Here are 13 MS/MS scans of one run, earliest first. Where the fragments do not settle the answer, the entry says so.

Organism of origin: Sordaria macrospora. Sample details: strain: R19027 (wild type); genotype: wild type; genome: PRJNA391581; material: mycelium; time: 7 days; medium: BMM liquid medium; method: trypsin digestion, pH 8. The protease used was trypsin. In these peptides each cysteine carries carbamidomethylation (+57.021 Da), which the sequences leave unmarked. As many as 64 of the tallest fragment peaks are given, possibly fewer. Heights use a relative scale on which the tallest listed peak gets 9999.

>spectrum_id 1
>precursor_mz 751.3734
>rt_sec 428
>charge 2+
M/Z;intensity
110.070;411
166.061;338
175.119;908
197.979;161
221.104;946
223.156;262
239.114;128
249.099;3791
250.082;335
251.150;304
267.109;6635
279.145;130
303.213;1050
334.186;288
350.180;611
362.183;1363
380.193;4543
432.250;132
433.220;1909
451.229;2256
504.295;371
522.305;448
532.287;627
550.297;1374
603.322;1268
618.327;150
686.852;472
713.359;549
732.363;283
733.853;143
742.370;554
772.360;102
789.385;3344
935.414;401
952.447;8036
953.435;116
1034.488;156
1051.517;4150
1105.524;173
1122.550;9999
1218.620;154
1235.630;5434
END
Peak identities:
110.07 immonium H
175.12 y1
223.16 internal HI-CO
239.11 a2
249.10 b2-H2O
251.15 internal HI
267.11 b2
303.21 y2
362.18 b3-H2O
380.19 b3
433.22 b4-H2O
451.23 b4
522.31 a5
532.29 b5-H2O
550.30 b5
603.32 y5
618.33 y11++
686.85 y12++
713.36 b6
732.36 y6
742.37 precursor-H2O++
772.36 y7-NH3
789.39 y7
935.41 y8-NH3
952.45 y8
1034.49 y9-NH3
1051.52 y9
1105.52 y10-NH3
1122.55 y10
1218.62 y11-NH3
1235.63 y11
Rank 1: EHIAVYGEGNEKR, 99%

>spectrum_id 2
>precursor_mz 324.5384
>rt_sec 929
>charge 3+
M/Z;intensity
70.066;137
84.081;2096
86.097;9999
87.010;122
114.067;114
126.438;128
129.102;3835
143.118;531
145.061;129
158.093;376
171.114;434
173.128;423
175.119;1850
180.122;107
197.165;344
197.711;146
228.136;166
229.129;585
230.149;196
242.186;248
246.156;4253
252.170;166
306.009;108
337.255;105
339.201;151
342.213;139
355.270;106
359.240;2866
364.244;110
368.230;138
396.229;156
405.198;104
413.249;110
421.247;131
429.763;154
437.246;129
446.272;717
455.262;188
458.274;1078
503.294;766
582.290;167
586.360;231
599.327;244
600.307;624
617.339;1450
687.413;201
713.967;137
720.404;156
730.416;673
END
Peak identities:
84.08 immonium K-NH3
86.10 immonium L/I
145.06 internal GS
158.09 y1-NH3
175.12 y1
180.12 y3++
228.14 internal IN
229.13 y2-NH3
242.19 b2
246.16 y2
342.21 y3-NH3
355.27 b3
359.24 y3
413.25 internal KING
421.25 y8-NH3++
429.76 y8++
446.27 y4
503.29 y5
599.33 y6-H2O
600.31 y6-NH3
617.34 y6
730.42 y7
Rank 1: LKINGSLAR, 99%

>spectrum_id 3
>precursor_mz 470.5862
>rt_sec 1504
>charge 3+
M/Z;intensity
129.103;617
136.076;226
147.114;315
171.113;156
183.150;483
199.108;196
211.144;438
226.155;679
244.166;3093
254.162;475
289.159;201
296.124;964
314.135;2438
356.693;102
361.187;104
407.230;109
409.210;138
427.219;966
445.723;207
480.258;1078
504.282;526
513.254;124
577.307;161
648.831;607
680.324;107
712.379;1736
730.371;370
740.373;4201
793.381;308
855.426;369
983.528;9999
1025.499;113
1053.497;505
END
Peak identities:
129.10 y1-H2O
136.08 immonium Y
147.11 y1
171.11 internal PT-CO
183.15 a2
199.11 internal PT
211.14 b2
226.16 y2-H2O
244.17 y2
254.16 internal PR
296.12 internal PTD-H2O
314.14 internal PTD
407.23 y3
409.21 b4-H2O
427.22 b4
480.26 internal PRPE
504.28 y4
577.31 internal PRPEP
648.83 y11++
730.37 y6
740.37 internal PRPEPY
983.53 y8
Rank 1: LPTDPRPEPYPK, 99%

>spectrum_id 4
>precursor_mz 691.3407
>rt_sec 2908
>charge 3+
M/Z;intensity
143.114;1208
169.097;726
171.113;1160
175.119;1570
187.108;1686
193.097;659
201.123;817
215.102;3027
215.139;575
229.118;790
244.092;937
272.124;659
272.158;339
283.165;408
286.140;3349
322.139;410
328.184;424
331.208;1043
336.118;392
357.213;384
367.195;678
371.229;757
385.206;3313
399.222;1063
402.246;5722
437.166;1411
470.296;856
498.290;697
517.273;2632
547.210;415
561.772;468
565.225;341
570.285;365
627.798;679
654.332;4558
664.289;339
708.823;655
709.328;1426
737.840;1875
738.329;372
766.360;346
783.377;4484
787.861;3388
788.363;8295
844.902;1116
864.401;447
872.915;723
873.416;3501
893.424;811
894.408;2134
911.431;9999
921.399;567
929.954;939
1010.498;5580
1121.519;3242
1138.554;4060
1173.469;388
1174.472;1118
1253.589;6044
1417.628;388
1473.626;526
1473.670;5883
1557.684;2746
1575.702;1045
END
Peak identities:
171.11 internal LG
175.12 y1
187.11 a2
201.12 internal DL-CO
215.10 b2
215.14 internal IT
229.12 internal DL
244.09 internal DQ
272.16 internal GIT
286.14 internal DLG
322.14 internal TGY
328.18 b3
331.21 y3
336.12 internal GYD
357.21 a4
367.20 b4-H2O
385.21 b4
399.22 internal DLGI
402.25 y4
437.17 internal TGYD
470.30 a5
498.29 b5
517.27 y5
654.33 y6
708.82 y12++
783.38 y7
787.86 y14++
864.40 y16-NH3++
872.92 y16++
893.42 y8-H2O
894.41 y8-NH3
911.43 y8
1010.50 y9
1121.52 y10-NH3
1138.55 y10
1253.59 y11
1473.67 y13
1557.68 y14-NH3
Rank 1: VDLGITGYDQVQEHDAGVR, 99%

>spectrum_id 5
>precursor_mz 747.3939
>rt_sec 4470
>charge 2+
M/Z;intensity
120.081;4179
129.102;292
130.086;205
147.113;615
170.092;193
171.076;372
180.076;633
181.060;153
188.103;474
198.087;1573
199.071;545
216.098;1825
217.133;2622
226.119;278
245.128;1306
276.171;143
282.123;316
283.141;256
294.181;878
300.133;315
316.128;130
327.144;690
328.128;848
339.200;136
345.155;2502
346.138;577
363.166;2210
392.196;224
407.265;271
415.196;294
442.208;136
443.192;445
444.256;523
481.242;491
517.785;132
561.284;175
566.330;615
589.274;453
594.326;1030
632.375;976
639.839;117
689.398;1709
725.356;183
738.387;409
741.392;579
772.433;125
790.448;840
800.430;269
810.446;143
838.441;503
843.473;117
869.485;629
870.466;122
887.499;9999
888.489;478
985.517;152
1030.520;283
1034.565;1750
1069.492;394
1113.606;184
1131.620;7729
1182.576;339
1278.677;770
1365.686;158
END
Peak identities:
120.08 immonium F
129.10 y1-H2O
130.09 y1-NH3
147.11 y1
188.10 a2
198.09 b2-H2O
199.07 b2-NH3
216.10 b2
217.13 internal FP-CO
226.12 internal PQ
245.13 internal FP
276.17 y2-H2O
283.14 internal GPQ
294.18 y2
339.20 internal PQI
345.16 b3-H2O
346.14 b3-NH3
363.17 b3
392.20 internal FPF
407.27 y3
442.21 b4-H2O
443.19 b4-NH3
444.26 y8++
481.24 internal PTGPQ
517.79 y9++
589.27 b5-H2O
594.33 internal PTGPQI
632.38 y5
689.40 y6
738.39 precursor-H2O++
772.43 y7-H2O
790.45 y7
869.49 y8-H2O
870.47 y8-NH3
887.50 y8
1034.57 y9
1113.61 y10-H2O
1131.62 y10
1278.68 y11
Rank 1: QSFPFPTGPQIFK, 99%

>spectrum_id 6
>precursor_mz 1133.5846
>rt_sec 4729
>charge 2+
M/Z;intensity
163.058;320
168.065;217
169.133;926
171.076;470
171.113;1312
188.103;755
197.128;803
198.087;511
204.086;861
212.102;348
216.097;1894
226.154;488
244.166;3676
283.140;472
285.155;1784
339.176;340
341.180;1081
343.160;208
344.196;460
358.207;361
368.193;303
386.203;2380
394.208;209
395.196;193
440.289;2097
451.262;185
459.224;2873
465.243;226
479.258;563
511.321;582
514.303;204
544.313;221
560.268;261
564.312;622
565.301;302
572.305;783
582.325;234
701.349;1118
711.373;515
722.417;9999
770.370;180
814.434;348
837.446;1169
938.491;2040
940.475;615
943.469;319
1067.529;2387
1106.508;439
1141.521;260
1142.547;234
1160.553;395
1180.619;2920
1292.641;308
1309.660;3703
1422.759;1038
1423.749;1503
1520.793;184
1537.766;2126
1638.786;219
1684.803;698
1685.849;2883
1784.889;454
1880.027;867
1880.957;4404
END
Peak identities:
169.13 internal PV-CO
171.11 b2
188.10 internal NT-CO
197.13 internal PV
198.09 internal NT-H2O
212.10 internal PN
216.10 internal NT
226.15 y2-H2O
244.17 y2
283.14 internal PNA
285.16 b3
344.20 internal PVF
358.21 a4
368.19 b4-H2O
386.20 b4
440.29 y4
459.22 internal PVFD
465.24 b5-H2O
479.26 internal PNAPV
511.32 y5
564.31 b6-H2O
565.30 b6-NH3
572.31 internal PVFDI
582.33 b6
701.35 internal PVFDIE
711.37 b7-H2O
722.42 y7
837.45 y8
938.49 y9
940.48 b9-NH3
1067.53 y10
1180.62 y11
1292.64 y12-NH3
1309.66 y12
1422.76 y13
1537.77 y14
1880.96 y17
Rank 1: AVNTPVFDIELETDPNAPVPK, 99%

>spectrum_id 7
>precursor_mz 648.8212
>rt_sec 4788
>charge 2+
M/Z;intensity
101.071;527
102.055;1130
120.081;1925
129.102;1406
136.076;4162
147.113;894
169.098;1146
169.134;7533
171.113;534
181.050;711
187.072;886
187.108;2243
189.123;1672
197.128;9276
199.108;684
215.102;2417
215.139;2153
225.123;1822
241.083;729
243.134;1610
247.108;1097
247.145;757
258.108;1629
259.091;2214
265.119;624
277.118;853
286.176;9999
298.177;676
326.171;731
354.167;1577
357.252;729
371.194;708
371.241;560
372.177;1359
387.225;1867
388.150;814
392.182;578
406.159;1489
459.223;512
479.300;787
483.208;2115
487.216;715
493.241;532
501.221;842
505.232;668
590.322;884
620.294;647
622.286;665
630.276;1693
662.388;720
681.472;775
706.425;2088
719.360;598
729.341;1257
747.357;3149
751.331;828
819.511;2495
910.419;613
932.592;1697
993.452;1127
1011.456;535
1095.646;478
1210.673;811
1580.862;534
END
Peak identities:
102.06 a1
120.08 immonium F
136.08 immonium Y
169.13 internal PV-CO
171.11 y2-H2O
189.12 y2
197.13 internal PV
199.11 internal TP
215.14 a2
225.12 b2-H2O
241.08 internal EE-H2O
243.13 b2
247.11 internal YT-H2O
247.15 internal FV
259.09 internal EE
265.12 internal YT
277.12 internal EF
286.18 y3
298.18 internal TPV
354.17 b3-H2O
372.18 b3
387.23 y4
388.15 internal EEF-H2O
406.16 internal EEF
483.21 b4-H2O
501.22 b4
505.23 internal EEFV
630.28 b5-H2O
719.36 a6
729.34 b6-H2O
747.36 b6
910.42 b7
993.45 b8-H2O
Rank 1: ELEEFVYTPVA, 99%

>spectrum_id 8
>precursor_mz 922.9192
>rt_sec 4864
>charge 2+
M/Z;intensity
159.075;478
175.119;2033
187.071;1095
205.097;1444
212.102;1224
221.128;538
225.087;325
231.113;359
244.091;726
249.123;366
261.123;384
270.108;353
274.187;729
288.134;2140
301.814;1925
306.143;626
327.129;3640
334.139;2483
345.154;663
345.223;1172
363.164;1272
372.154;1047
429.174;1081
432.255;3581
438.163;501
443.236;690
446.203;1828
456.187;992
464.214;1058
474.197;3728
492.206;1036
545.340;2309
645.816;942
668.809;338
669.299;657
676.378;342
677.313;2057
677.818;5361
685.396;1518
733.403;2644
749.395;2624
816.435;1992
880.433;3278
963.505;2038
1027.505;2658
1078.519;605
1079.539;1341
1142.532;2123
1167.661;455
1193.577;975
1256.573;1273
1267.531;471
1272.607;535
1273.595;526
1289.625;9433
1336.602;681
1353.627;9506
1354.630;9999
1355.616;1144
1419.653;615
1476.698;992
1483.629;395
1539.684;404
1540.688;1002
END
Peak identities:
159.08 b2
175.12 y1
187.07 internal GE
205.10 internal FG
212.10 internal PN
221.13 internal TF-CO
231.11 internal TF-H2O
249.12 internal TF
274.19 y2
288.13 b3-H2O
306.14 b3
327.13 internal PND
334.14 internal FGE
345.15 b4-H2O
345.22 y3
363.16 b4
432.26 y4
464.21 a5
474.20 b5-H2O
492.21 b5
545.34 y5
668.81 y12-NH3++
676.38 y6
677.31 y12++
733.40 y7
816.44 y8-CH4SO
880.43 y8
963.51 y9-CH4SO
1027.51 y9
1142.53 y10
1256.57 y11
1289.63 y12-CH4SO
1336.60 y12-NH3
1353.63 y12
1354.63 y12 isotope
1539.68 y14
Rank 1: GTFGEPNDFM[+15.9949]GMISAVR, 95%

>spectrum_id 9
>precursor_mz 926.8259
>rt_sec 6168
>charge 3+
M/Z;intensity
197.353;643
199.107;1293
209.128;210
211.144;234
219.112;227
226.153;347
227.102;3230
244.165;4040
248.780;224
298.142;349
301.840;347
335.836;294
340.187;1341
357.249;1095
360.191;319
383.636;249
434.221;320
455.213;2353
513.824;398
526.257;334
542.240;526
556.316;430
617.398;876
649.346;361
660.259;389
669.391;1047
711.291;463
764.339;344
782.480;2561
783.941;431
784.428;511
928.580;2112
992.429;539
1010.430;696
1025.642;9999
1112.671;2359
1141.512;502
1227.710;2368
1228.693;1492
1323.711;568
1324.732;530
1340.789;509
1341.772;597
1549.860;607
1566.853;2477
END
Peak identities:
199.11 internal PT
211.14 internal LP
226.15 y2-H2O
227.10 internal PE
244.17 y2
340.19 internal PEL
357.25 y3
455.21 internal PELD
617.40 y5
669.39 internal PPTIFI
764.34 b8
783.94 y14++
928.58 y8
1010.43 b10-H2O
1025.64 y9
1112.67 y10
1227.71 y11
1340.79 y12
1549.86 y14-NH3
1566.85 y14
Rank 1: STSSNSSIYTLAPELDSPPTIFILPK, 90%

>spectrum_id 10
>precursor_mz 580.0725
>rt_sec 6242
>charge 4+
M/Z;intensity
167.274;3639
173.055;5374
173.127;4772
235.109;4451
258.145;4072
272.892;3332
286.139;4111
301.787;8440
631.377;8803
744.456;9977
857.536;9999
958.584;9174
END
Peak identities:
173.06 b2
258.15 a3
286.14 b3
631.38 y5
744.46 y6
857.54 y7
958.58 y8
Rank 1: DGLLKDLNVDFETILKDIQK, 90%

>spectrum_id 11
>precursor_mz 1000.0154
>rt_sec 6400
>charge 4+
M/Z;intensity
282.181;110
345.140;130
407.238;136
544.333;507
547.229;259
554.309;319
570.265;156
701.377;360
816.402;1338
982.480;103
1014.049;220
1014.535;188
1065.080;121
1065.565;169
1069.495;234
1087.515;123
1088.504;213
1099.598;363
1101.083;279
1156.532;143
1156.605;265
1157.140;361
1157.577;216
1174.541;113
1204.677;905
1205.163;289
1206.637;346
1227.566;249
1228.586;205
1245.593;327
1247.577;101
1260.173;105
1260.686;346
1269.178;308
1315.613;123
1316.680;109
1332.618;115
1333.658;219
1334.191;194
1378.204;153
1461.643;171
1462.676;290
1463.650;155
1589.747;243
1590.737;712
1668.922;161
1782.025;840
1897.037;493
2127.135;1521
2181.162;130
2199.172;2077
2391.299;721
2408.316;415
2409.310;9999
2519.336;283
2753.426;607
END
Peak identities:
282.18 internal PIA
345.14 internal SEQ
407.24 b4
544.33 y4
547.23 internal HFFD
554.31 b5
701.38 b6
816.40 b7
982.48 b9-H2O
1069.50 b10-H2O
1087.52 b10
1099.60 y19++
1156.53 b11-H2O
1174.54 b11
1204.68 y21++
1227.57 b12-H2O
1245.59 b12
1260.17 y22-NH3++
1332.62 b13
1461.64 b14
1589.75 b15
1668.92 y14
1782.03 y15
1897.04 y16
2127.14 y18
2181.16 y19-NH3
2391.30 y21-NH3
2408.32 y21
2519.34 y22-NH3
Rank 1: GVIHFFDPSSSASEQPIATEDISLVQEILNLDNVRR, 90%

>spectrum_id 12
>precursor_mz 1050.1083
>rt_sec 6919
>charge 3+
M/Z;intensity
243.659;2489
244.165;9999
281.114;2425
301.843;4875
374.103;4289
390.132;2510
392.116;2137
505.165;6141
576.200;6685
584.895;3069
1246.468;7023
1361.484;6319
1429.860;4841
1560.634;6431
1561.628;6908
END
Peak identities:
244.17 y2
390.13 b3
505.17 b4
576.20 b5
1246.47 y10
1560.63 y13
1561.63 y13 isotope
Rank 1: [+42.0106]-AEM[+15.9949]DAEVADDILASVAQDGSM[+15.9949]DYSCWPK, 60%; something unlisted, 40%

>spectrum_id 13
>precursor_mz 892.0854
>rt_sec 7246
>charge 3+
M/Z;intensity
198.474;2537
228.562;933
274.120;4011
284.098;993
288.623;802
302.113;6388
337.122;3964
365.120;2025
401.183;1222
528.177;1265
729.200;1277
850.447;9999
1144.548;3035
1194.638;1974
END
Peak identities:
274.12 a2
284.10 b2-H2O
302.11 b2
401.18 b3
850.45 y7
1144.55 y9
Rank 1: DWVESDTDDQLLLFM[+15.9949]PFQSMLK, 60%; something unlisted, 40%